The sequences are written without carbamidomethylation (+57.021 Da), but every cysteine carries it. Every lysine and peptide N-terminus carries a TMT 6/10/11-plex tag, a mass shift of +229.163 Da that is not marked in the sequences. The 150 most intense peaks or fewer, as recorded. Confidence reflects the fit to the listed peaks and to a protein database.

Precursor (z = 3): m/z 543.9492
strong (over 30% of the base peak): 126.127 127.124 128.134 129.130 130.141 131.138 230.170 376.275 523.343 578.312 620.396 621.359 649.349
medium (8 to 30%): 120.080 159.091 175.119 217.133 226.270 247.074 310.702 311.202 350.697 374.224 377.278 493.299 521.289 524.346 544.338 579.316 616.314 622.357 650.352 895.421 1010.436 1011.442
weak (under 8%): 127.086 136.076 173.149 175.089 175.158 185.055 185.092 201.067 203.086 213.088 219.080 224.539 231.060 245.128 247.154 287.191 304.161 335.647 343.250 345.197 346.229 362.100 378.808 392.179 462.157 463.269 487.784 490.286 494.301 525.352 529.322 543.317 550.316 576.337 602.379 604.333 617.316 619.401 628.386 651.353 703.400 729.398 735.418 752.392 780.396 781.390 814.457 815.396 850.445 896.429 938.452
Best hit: GSFGAMDDPFK, confident, 99%
Modifications: only the fixed ones
Bond coverage: 10 of 10
From protein: Epidermal growth factor receptor substrate 15-like 1 (EPS15L1, Q9UBC2)
Residues: 592-602
Protein's organism: Homo sapiens
Measured neutral mass: 1628.826 Da
Residues the ladder does not order: none
Fragment assignments: 523.343 = y2, 649.349 = b5, 376.275 = y1, 578.312 = b4, 620.396 = y3, 621.359 = a5, 126.127 = reporter, 130.141 = reporter, 128.134 = reporter, 127.124 = reporter, 230.170 = whole tag, 129.130 = reporter, 131.138 = reporter, 310.702 = y3²⁺, 650.352 = b5 isotope, 217.133 = int PF-CO, 524.346 = y2 isotope, 579.316 = b4 isotope, 374.224 = b2, 120.080 = imm F, 1010.436 = b8, 521.289 = b3, 377.278 = y1 isotope, 493.299 = a3, 247.074 = int MD, 895.421 = b7, 622.357 = a5 isotope, 311.202 = y3²⁺ isotope, 1011.442 = b8 isotope, 550.316 = a4, 346.229 = a2, 287.191 = b1, 735.418 = y4, 780.396 = b6, 896.429 = b7 isotope, 362.100 = int MDD, 185.092 = int DP-CO, 850.445 = y5, 651.353 = b5 2nd isotope, 525.352 = y2 2nd isotope, 219.080 = int MD-CO, 752.392 = a6, 245.128 = int PF, 213.088 = int DP, 203.086 = int AM, 175.089 = int AM-CO, 231.060 = int DD, 494.301 = a3 isotope

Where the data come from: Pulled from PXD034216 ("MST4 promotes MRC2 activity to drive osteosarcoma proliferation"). Sample origin: Homo sapiens. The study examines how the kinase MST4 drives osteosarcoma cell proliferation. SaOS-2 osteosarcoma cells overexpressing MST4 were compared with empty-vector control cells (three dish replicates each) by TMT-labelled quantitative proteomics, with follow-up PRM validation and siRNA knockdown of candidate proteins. Conditions of this sample: strain: SaOS-2; material: osteosarcoma cells; tmt mix: MST4 overexpression and empty vector control, three replicates each. Digestion of the proteins employed trypsin. Fragmentation was carried out by HCD, with Orbitrap Fusion as the instrument.